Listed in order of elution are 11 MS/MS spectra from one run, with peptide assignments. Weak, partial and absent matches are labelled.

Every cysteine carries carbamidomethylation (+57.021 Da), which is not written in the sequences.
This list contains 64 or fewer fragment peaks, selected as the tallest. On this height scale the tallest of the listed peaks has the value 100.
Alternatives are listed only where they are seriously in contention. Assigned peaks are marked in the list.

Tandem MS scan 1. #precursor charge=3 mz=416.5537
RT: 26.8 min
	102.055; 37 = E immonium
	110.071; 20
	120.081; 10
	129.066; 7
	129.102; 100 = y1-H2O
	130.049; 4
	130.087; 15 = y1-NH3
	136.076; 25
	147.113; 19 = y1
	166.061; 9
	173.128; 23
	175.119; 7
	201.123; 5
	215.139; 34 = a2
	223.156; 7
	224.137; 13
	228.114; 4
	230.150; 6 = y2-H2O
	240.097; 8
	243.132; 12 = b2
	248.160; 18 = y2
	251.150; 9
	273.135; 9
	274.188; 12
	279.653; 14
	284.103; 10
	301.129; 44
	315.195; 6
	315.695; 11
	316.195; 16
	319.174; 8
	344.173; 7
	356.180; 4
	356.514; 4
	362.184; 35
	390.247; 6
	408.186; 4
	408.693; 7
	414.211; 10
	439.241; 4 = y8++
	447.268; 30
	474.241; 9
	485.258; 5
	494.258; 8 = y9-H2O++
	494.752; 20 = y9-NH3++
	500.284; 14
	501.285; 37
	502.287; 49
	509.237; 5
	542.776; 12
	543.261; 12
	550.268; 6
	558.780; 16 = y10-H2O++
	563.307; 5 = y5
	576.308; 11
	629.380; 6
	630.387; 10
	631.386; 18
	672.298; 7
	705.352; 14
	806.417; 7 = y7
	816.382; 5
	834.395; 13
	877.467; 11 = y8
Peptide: LEQADKDTVTK
How sure: high, 99%
Probable second peptide in the scan: YHIEEEGSRK, charge 3, m/z 416.54; its peaks: b2 (301.129), y3 (390.247), b3 (414.211), y4 (447.268), y5 (576.308), b5 (672.298), y6 (705.352), y7 (834.395)

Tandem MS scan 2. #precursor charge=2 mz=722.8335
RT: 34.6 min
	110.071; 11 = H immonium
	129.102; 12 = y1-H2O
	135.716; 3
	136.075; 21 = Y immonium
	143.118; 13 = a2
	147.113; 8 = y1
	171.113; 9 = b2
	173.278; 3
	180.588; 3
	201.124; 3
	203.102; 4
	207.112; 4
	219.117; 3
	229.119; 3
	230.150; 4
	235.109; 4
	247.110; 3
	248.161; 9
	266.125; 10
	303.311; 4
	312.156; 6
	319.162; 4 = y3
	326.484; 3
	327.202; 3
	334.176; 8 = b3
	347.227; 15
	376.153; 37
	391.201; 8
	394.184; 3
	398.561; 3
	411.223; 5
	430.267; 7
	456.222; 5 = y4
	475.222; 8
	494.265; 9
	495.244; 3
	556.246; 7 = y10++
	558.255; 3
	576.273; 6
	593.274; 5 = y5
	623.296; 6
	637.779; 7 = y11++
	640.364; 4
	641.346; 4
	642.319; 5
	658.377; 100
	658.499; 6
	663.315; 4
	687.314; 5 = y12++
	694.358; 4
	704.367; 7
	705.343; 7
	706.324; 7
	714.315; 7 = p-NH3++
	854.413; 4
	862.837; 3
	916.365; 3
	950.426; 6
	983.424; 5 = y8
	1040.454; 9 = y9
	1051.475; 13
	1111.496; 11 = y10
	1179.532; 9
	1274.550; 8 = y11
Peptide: AVYAGENFHHGDK
How sure: high, 99%

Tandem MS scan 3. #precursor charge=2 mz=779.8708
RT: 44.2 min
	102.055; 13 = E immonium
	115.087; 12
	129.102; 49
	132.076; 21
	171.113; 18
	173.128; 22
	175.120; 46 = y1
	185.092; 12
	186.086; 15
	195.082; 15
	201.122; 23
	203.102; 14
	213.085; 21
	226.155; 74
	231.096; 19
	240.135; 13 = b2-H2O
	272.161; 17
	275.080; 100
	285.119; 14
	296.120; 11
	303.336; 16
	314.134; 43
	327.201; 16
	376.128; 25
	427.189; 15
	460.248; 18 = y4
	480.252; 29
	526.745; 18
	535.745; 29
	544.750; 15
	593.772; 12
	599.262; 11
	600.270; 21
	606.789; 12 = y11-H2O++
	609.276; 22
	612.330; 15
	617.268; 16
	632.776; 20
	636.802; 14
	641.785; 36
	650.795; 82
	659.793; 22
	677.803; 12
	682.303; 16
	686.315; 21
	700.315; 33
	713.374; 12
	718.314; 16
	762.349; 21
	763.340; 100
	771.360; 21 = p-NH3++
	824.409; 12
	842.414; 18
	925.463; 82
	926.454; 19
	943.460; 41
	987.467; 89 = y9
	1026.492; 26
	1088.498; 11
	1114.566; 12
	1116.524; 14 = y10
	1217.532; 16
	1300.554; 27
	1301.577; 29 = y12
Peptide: KEANEPTVDDVADR
How sure: fairly high, 90%

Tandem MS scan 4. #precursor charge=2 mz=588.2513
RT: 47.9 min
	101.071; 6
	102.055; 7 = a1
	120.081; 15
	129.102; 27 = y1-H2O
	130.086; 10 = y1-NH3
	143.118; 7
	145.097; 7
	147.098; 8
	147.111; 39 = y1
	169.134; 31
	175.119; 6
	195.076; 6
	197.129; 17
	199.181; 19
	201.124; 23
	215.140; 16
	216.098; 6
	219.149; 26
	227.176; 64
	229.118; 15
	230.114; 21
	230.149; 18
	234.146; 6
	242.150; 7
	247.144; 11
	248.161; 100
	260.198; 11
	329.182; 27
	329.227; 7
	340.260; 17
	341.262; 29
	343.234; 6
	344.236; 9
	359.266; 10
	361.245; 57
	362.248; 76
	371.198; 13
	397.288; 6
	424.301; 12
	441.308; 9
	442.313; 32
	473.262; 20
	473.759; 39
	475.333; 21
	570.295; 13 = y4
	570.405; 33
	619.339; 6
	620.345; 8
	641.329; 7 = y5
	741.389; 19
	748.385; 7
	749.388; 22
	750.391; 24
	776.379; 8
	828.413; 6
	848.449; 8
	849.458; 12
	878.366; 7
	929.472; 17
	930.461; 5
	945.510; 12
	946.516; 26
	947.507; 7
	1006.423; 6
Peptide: EEEM[Oxidation]APYYK
How sure: fairly high, 90%

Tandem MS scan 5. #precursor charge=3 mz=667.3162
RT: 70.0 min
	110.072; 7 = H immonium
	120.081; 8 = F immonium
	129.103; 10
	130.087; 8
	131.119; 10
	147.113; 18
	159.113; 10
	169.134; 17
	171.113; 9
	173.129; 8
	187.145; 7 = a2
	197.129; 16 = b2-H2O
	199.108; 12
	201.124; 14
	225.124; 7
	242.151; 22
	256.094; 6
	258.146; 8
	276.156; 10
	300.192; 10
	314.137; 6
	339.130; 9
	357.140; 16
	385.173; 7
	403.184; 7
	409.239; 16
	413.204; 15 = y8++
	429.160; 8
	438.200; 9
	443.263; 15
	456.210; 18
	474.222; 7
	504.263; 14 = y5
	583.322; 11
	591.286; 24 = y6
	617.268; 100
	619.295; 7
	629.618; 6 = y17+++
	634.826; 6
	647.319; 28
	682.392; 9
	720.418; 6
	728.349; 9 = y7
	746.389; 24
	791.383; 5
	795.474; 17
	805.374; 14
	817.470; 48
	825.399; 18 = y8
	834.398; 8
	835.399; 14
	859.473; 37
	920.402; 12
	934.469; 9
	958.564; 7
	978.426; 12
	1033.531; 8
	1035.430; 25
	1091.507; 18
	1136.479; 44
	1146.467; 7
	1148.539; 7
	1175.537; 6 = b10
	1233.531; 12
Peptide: LTDDGHLEFFPHSSANGR
How sure: low, 60%
Lower-ranked matches: something unlisted, low, 40%
Probable second peptide in the scan: VPTDDWDEVEK, charge 2, m/z 666.80; its peaks: y1 (147.113), y2 (276.156), y5 (619.295), y6 (805.374), y7 (920.402), y8 (1035.430), y9 (1136.479), y10 (1233.531)

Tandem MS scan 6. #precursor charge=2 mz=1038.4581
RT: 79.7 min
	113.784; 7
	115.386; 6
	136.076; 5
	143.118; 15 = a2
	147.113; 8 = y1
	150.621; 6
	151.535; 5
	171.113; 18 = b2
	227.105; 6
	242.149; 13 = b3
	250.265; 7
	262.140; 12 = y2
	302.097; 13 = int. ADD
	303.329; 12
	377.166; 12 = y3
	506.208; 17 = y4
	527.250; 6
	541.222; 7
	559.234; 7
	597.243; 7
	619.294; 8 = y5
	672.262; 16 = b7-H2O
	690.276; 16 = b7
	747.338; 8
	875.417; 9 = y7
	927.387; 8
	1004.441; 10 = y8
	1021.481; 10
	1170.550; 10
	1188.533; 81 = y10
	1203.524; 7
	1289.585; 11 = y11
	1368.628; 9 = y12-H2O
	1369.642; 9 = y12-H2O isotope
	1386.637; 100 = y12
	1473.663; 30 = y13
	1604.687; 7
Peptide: GLADDMSPTPSEQQIEDDK
How sure: high, 99%

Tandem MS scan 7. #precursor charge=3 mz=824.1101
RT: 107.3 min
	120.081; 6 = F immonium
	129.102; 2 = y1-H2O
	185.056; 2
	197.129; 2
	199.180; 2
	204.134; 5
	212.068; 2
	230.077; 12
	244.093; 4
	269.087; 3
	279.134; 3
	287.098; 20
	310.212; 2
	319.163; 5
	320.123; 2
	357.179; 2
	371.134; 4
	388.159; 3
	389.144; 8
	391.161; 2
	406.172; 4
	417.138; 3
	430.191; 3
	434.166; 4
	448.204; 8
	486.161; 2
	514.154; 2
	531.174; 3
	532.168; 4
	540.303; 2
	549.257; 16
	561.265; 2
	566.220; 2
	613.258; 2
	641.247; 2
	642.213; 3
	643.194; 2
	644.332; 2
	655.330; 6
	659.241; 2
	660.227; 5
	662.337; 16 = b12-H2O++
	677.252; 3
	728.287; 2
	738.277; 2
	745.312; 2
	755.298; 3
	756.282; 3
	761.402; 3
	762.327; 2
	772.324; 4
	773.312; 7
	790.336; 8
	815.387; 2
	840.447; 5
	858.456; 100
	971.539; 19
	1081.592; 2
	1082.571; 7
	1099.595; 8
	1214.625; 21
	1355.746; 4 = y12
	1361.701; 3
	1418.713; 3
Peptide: QAFLADQNKVPENEAILLDTLK
How sure: low, 60%
Lower-ranked matches: something unlisted, low, 40%

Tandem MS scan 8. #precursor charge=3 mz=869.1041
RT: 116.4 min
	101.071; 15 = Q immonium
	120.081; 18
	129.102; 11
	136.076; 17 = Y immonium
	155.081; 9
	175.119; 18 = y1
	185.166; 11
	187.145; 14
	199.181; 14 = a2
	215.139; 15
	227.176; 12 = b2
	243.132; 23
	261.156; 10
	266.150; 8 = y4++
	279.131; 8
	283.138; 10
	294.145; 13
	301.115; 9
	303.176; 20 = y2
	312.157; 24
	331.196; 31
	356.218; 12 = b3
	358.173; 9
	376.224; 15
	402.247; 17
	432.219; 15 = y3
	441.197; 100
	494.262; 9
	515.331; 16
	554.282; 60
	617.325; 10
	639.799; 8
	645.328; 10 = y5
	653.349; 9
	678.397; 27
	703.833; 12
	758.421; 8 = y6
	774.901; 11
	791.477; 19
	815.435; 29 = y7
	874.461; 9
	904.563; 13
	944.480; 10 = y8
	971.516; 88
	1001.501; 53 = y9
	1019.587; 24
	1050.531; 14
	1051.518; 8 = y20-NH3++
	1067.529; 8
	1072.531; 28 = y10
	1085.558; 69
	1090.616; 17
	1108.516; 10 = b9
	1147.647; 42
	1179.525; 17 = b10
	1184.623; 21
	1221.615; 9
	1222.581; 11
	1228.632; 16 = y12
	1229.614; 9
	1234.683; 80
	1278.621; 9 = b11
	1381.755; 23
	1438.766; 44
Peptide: ILEMQQYSDAVVGVAGEGLNVEQR
How sure: high, 99%

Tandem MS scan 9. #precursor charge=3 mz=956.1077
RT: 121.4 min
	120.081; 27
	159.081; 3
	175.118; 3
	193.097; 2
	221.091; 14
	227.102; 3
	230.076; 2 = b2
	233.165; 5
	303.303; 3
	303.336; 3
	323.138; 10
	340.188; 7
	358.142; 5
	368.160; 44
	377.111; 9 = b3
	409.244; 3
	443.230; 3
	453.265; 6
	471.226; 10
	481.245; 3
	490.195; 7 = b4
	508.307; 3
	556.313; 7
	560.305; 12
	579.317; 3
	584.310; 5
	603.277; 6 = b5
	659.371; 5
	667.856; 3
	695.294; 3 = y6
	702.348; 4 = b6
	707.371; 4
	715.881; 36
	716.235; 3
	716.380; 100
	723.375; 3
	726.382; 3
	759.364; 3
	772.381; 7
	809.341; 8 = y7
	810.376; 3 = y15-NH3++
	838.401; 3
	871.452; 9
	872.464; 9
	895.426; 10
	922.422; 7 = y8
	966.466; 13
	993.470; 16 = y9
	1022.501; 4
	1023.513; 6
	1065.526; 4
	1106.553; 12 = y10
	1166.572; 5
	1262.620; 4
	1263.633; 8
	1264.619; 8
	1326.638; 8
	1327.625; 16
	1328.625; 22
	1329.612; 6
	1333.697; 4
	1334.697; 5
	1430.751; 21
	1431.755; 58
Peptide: DNM[Oxidation]LLVDDAINDDNSVIAINSNTMDK
How sure: fairly high, 90%

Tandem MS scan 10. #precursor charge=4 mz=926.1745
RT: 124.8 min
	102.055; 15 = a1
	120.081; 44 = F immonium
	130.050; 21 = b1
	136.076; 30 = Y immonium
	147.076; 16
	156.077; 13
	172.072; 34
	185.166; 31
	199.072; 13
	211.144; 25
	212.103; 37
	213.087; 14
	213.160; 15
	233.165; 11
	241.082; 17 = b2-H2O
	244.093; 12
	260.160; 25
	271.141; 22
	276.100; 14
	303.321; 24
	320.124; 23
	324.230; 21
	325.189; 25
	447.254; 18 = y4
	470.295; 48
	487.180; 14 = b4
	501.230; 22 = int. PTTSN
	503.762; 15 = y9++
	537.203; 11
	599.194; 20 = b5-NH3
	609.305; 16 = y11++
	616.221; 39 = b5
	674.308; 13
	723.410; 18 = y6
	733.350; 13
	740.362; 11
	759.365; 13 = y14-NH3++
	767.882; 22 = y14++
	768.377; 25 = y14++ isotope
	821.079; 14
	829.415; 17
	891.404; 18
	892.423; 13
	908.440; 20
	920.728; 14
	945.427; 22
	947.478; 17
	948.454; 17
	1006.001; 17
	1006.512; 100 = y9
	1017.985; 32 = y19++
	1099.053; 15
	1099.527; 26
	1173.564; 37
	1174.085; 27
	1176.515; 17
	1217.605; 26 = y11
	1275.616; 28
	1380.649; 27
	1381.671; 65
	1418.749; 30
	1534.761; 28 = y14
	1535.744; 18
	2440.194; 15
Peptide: [Acetyl]-SENNEFQSVTESTTAPTTSNPYGPNPADYLSNVK
How sure: fairly high, 90%

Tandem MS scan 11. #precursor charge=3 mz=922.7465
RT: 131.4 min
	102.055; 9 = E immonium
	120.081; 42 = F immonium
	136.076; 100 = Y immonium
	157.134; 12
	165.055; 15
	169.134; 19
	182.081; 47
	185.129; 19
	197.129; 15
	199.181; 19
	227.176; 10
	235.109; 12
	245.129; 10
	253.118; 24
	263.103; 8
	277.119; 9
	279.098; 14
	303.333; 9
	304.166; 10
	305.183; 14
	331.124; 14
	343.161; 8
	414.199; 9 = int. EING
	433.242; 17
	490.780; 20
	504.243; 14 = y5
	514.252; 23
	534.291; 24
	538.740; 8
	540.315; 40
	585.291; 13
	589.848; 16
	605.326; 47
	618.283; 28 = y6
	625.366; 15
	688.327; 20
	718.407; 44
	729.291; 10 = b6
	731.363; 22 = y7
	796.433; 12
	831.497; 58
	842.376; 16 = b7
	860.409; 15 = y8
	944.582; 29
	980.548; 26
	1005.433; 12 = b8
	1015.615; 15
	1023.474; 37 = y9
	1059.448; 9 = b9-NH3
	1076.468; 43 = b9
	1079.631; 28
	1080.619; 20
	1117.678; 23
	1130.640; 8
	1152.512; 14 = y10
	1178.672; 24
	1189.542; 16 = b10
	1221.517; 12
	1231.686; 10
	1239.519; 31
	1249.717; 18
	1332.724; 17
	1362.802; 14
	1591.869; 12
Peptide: LPENDCLYAIYDFEYEINGNEGK
How sure: high, 99%

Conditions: Proteolysis was carried out with trypsin. Fragmentation | HCD.